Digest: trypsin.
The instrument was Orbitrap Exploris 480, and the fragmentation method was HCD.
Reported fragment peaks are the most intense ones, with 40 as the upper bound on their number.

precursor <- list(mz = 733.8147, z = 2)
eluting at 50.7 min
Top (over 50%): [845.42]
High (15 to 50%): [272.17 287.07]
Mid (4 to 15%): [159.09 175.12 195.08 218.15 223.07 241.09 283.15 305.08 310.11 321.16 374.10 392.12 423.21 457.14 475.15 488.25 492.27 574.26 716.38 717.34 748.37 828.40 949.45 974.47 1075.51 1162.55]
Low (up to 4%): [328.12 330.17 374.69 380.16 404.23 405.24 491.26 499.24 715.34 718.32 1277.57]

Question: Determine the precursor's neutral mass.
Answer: It is 1465.615 Da, since (m/z − 1.00728) × 2 gives that value.

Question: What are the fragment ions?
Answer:
y1 +R	175.12
y2 +P	272.17
y4 +SE	488.25
y6 +PY	748.37
y6++	374.69
y7 +P	845.42
y7++	423.21
y8 +E	974.47
y9 +T	1075.51
y10 +S	1162.55
y11 +D	1277.57
b2 +[Acetyl]-M[Oxidation]D	305.08
b3 +S	392.12
y7-NH3	828.40
b2-CH4SO	241.09
b2-H2O	287.07
b3-CH4SO	328.12
b3-H2O	374.10
b4-H2O	475.15
int. PPYSE	574.26

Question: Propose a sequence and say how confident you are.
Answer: [Acetyl]-M[Oxidation]DSTEPPYSEPR
Estimated confidence: 90%
Next best: none found

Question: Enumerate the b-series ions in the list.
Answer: b2 and b3.

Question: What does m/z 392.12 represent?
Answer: The ion b3 accounts for m/z 392.12: the first 3 residues (MDS), charge 1+.

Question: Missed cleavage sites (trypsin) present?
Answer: It has none.